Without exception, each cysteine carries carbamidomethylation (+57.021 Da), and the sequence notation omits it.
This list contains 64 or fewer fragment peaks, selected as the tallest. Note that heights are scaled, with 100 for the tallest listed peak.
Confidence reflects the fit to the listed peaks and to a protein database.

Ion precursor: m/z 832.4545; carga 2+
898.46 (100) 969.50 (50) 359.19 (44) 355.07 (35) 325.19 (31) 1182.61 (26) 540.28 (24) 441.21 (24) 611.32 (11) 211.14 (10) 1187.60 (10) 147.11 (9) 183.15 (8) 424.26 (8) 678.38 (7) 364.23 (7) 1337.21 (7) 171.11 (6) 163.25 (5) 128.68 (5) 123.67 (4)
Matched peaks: 147.11 [y1], 171.11 [b2], 183.15 [internal PL-CO], 211.14 [internal PL], 325.19 [internal PLN], 359.19 [y3], 424.26 [internal PLNV], 441.21 [internal PSQQ], 540.28 [internal PSQQV], 678.38 [b7-NH3], 898.46 [y8], 969.50 [y9], 1182.61 [y11]
Sequence: GLTPLNVAPSQQVPDK - 90%
PTMs: none
Error: +0.2 ppm
Share of listed intensity explained: 81%
Cleavages seen: 6 of 15
Protein match: Alsin isoform X1 (LOC113501041, A0A7E5WAT5)
Protein positions: 10-25
Precursor neutral mass: 1662.894 Da

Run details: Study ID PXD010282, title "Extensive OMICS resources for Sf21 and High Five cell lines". The study covers Spodoptera frugiperda and Trichoplusia ni. Conditions of this sample: strain: High Five; material: cells; extract: tryptic peptides, high pH reversed-phase prefractionated; method: MaxQuant Andromeda peak list, HCD FTMS. Protein digestion was performed with trypsin. The peak lists were processed by MaxQuant, which moves fragments of known charge to their 1+ m/z.